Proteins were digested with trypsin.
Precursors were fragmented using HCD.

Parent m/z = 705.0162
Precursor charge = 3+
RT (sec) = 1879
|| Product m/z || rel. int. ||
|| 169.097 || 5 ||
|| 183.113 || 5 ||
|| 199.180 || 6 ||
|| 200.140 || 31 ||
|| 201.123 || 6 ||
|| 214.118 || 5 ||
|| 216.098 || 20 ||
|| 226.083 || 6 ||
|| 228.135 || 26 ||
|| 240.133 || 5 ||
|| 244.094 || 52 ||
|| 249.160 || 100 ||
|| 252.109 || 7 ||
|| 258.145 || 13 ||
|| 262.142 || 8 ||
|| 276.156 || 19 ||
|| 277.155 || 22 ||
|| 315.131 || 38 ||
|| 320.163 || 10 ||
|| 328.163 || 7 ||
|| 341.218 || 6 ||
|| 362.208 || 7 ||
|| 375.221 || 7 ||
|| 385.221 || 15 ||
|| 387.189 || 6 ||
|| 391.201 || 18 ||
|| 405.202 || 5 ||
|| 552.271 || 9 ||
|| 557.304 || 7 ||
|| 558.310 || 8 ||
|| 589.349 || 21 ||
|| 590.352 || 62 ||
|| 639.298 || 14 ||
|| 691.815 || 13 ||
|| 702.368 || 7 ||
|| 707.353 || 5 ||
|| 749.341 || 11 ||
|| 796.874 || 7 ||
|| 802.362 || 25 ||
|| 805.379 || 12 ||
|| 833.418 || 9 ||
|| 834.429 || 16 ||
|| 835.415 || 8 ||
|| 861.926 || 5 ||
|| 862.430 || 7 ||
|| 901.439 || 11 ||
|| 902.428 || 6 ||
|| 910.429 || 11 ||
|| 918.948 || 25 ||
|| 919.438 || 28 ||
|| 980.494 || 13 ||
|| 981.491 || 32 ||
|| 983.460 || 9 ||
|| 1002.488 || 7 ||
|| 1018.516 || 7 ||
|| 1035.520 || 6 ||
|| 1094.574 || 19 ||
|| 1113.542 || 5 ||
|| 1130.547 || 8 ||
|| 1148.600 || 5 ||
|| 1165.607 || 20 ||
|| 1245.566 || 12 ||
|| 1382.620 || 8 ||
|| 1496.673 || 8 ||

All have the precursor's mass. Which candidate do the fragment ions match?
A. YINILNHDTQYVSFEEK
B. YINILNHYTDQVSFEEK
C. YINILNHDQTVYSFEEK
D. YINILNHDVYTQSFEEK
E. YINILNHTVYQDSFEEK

C (YINILNHDQTVYSFEEK).

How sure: very strong, 99%
Fragment assignments: int(TV-H2O) (183.113) | int(IN-CO) (200.140) | int(TV) (201.123) | int(DQ-CO) (216.098) | int(IN) (228.135) | int(DQ) (244.094) | a2 (249.160) | int(NH) (252.109) | y2-H2O (258.145) | y2 (276.156) | b2 (277.155) | int(INI) (341.218) | y3-H2O (387.189) | b3 (391.201) | y3 (405.202) | y4 (552.271) | y5 (639.298) | y11++ (691.815) | y13-NH3++ (796.874) | y6 (802.362) | y13++ (805.379) | y14++ (861.926) | y14++ isotope (862.430) | y7 (901.439) | b15-H2O++ (910.429) | y15++ (918.948) | b15++ (919.438) | y8 (1002.488) | y9 (1130.547) | y10 (1245.566) | y11 (1382.620) | y12 (1496.673)